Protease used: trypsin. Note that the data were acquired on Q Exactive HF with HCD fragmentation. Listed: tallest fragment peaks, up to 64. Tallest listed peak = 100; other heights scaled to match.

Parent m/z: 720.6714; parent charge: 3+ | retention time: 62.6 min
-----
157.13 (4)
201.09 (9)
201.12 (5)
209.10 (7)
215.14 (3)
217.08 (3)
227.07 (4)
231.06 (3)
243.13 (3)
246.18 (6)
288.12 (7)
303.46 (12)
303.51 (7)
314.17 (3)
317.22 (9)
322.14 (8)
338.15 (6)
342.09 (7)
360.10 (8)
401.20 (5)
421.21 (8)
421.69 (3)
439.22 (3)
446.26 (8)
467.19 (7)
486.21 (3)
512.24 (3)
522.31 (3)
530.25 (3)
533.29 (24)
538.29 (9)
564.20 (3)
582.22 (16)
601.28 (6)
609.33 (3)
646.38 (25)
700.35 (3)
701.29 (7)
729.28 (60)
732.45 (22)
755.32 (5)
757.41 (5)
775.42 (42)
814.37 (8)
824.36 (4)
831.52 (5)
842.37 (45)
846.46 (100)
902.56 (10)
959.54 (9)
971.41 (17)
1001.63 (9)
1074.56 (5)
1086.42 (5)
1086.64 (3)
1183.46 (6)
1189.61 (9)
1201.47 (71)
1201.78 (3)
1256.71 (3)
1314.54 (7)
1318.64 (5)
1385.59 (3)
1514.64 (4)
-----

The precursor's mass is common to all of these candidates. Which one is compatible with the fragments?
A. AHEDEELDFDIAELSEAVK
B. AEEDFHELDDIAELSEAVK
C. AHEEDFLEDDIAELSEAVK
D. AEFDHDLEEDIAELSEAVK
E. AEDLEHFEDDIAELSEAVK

The answer is C, AHEEDFLEDDIAELSEAVK. b and y ions matched: 18 for A, 20 for B, 25 for C, 16 for D and 22 for E.

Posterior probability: 99%
Peak annotations: 246.18 = y(2); 317.22 = y(3); 446.26 = y(4); 533.29 = y(5); 646.38 = y(6); 775.42 = y(7); 846.46 = y(8); 959.54 = y(9); 1074.56 = y(10); 1189.61 = y(11); 1318.64 = y(12); 209.10 = b(2); 338.15 = b(3); 467.19 = b(4); 582.22 = b(5); 729.28 = b(6); 842.37 = b(7); 421.69 = b(7)++; 971.41 = b(8); 486.21 = b(8)++; 1201.47 = b(10); 1314.54 = b(11); 1385.59 = b(12); 1514.64 = b(13); 814.37 = b(14)++; 757.41 = y(7)-H2O; 564.20 = b(5)-H2O; 824.36 = b(7)-H2O; 1183.46 = b(10)-H2O; 701.29 = a(6); 201.09 = internal AE; 201.12 = internal LS; 215.14 = internal LE-CO; 217.08 = internal SE; 231.06 = internal DD; 243.13 = internal LE; 288.12 = internal SEA; 314.17 = internal IAE; 342.09 = internal EDD-H2O; 360.10 = internal EDD; 401.20 = internal AELS